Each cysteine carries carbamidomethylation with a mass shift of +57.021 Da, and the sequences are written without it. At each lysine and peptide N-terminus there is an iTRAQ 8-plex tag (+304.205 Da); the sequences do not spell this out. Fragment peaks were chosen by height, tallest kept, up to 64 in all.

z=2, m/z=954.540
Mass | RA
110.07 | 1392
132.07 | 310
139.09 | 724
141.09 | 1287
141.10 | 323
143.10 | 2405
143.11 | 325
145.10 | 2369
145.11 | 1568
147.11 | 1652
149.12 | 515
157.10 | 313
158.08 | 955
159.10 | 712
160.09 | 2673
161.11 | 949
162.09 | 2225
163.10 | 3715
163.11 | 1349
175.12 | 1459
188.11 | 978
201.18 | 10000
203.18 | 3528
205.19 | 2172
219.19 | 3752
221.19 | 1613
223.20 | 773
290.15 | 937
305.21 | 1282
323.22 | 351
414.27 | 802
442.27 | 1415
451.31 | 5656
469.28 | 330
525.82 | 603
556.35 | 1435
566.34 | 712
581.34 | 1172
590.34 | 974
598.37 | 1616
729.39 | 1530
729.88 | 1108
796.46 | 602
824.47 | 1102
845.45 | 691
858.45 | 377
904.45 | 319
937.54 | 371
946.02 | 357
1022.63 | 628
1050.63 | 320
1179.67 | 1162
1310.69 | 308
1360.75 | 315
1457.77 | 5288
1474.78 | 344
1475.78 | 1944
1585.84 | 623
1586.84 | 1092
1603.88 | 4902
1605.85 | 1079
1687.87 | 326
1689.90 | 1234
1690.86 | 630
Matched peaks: 451.31 = y1, 566.34 = y2, 858.45 = y4, 1310.69 = y8, 442.27 = b1, 598.37 = b2, 824.47 = b4, 937.54 = b5, 469.28 = b5++, 1050.63 = b6, 525.82 = b6++, 1179.67 = b7, 590.34 = b7++, 1457.77 = b9, 729.39 = b9++, 581.34 = b2-NH3, 414.27 = a1, 946.02 = precursor-NH3++, 110.07 = immonium H, 305.21 = cleaved tag
Sequence: HRPELIEYDK
Confidence: confident, 99%
Alternative assignments: -
Modifications: only the fixed ones
Theoretical neutral mass: 1907.0726 Da
Matched intensity: 28%
Backbone bonds with an ion: 8 of 9
Stretches of unproven order: P3-E4

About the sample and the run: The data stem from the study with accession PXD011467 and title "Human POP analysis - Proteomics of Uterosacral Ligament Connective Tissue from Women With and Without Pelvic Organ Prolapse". Taxonomy: Homo sapiens. Conditions of this sample: material: uterosacral ligament connective tissue. Protease: trypsin. Recorded on Q Exactive.